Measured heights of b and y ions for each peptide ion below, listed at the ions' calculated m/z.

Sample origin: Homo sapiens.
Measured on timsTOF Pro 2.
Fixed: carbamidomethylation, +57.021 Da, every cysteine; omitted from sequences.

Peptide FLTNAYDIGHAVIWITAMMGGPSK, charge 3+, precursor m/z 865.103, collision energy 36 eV
331.198 33 y3
362.207 58 b3
445.241 92 y5
496.749 83 y10^2
547.287 56 b5
576.281 79 y6
602.293 38 b11^2
651.828 99 b12^2
707.321 38 y7
708.370 60 b13^2
778.359 69 y8
801.409 42 b14^2
825.378 48 b7
879.406 74 y9
908.475 100 b16^2
992.490 61 y10
1009.514 47 b18^2
1024.011 67 y19^2
1059.529 39 y20^2
1075.034 57 b19^2
1103.545 53 b20^2
1167.074 60 y22^2
1178.570 52 y11
1180.582 57 b22^2
1291.654 43 y12
1302.648 6 b12
1390.722 22 y13
1415.732 6 b13
1461.759 6 y14
1601.811 18 b14

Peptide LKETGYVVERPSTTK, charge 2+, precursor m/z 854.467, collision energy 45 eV
242.186 100 b2
689.394 56 y6
692.361 41 b6
791.430 35 b7
818.437 43 y7
890.498 57 b8
917.505 37 y8
1016.573 50 y9
1175.642 32 b10
1337.706 34 y12
1466.749 15 y13

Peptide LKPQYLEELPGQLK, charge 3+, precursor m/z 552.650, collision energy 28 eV
242.186 100 b2
328.211 88 y6^2
445.277 79 y4
501.269 90 b8^2
542.330 52 y5
630.361 77 b5
655.414 35 y6
707.882 84 y12^2
743.445 26 b6
784.456 30 y7
872.488 63 b7
913.499 9 y8
1001.530 53 b8
1114.614 67 b9

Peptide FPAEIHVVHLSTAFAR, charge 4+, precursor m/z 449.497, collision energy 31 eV
393.224 31 y3
451.746 34 y8^2
464.262 29 y4
558.292 47 b5
565.309 100 y5
619.344 61 y11^2
652.341 41 y6
740.407 28 y13^2
765.425 60 y7
794.420 34 b7
893.488 31 b8
902.484 76 y8
1001.553 72 y9
1100.621 29 y10

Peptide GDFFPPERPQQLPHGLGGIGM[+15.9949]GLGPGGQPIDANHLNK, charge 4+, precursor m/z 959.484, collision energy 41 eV
320.124 40 b3
511.275 58 y9^2
625.342 65 y5
680.852 32 y13^2
709.363 51 y14^2
755.378 42 b13^2
811.406 34 y7
965.982 33 b18^2
1021.543 18 y9
1022.524 100 b19^2
1124.552 33 b21^2
1153.063 24 b22^2
1209.605 33 b23^2
1238.115 39 b24^2
1360.697 19 y13
1417.718 13 y14

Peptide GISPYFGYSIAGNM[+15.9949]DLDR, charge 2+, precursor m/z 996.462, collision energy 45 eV
258.145 100 b3
665.329 74 b6
722.351 10 b7
779.335 57 y6
836.357 31 y7
885.414 62 b8
907.394 22 y8
972.446 78 b9
1085.530 57 b10
1107.510 59 y10
1327.595 44 y12

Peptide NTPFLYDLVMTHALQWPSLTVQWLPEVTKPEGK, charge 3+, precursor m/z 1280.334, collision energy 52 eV
430.230 58 y4
558.325 56 y5
573.303 66 b5
659.372 56 y6
752.369 74 b13^2
851.393 40 b7
955.025 75 y17^2
965.980 100 b16^2
984.536 56 y9
1097.620 70 y10
1112.094 88 y19^2
1388.728 61 y24^2
1411.758 48 y12
1428.233 85 b24^2
1432.693 49 b12

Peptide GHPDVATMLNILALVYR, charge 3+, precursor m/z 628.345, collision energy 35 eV
338.182 17 y2
405.184 33 b8^2
407.167 23 b4
437.251 41 y3
461.726 26 b9^2
506.236 12 b5
518.748 23 b10^2
550.335 30 y4
575.290 30 b11^2
577.273 22 b6
621.372 100 y5
631.832 18 b12^2
678.321 49 b7
734.456 35 y6
773.427 19 b15^2
809.361 55 b8
847.540 63 y7
922.445 15 b9
961.583 36 y8
1036.488 16 b10
1074.667 6 y9
1149.572 9 b11

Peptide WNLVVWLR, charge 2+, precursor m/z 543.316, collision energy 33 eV
301.130 100 b2
573.351 61 y4
672.419 71 y5
785.503 35 y6
899.546 19 y7